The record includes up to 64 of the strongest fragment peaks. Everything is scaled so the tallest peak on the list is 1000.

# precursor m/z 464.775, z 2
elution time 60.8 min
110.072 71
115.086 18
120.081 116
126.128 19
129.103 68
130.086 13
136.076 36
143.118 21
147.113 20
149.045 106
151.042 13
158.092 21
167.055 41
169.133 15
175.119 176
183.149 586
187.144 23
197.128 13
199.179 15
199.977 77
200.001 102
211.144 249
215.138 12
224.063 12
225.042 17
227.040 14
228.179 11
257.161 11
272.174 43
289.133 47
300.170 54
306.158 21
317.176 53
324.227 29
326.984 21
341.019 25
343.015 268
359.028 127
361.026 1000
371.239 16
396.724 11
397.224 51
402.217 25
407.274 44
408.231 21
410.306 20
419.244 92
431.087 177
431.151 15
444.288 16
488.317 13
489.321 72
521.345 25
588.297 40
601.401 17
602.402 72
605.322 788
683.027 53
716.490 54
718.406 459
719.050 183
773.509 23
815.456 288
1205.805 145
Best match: IPIWIMR (confidence 0.99)
Molecular formula: C45H73N11O8S
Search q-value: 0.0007
Source protein: Uroporphyrinogen decarboxylase (LOC726501, A0A7M7L4T3)
Taxon: Apis mellifera
Order not shown by the fragments: none
Peak identities:
| m/z | ion |
|---|---|
| 175.119 | y1 |
| 306.158 | y2 |
| 419.244 | y3 |
| 605.322 | y4 |
| 718.406 | y5 |
| 815.456 | y6 |
| 408.231 | y6++ |
| 211.144 | b2 |
| 324.227 | b3 |
| 158.092 | y1-NH3 |
| 289.133 | y2-NH3 |
| 402.217 | y3-NH3 |
| 588.297 | y4-NH3 |
| 183.149 | a2 |
| 272.174 | internal IW-CO |
| 300.170 | internal IW |
| 397.224 | internal PIW |

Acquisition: Biological source: Apis mellifera. Digestion: trypsin. Data acquired on Q Exactive.